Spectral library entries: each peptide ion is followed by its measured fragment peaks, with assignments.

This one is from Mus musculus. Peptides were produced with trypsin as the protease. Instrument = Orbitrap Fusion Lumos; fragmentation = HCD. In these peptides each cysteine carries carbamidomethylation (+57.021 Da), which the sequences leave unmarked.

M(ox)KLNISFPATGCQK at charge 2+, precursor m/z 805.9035
129.102 10 y1-18
138.969 5
143.013 5
175.119 12
178.270 42
212.139 19 b2-64
272.169 8
275.172 8 y2
276.137 29 b2
325.224 7 b3-64
389.223 26 b3
484.219 9
492.226 18 y4
519.289 13
593.273 12 y5
616.352 14 b5
732.410 9
761.361 100 y7
762.378 25
773.916 15
774.403 11
788.370 16
789.355 9
850.444 11 b7
908.419 27 y8
978.466 9
995.465 60 y9
996.454 9
1108.544 19 y10
1109.531 10
1222.579 37 y11
1223.597 9
1335.669 23 y12
1336.651 16 b12
How sure: 99%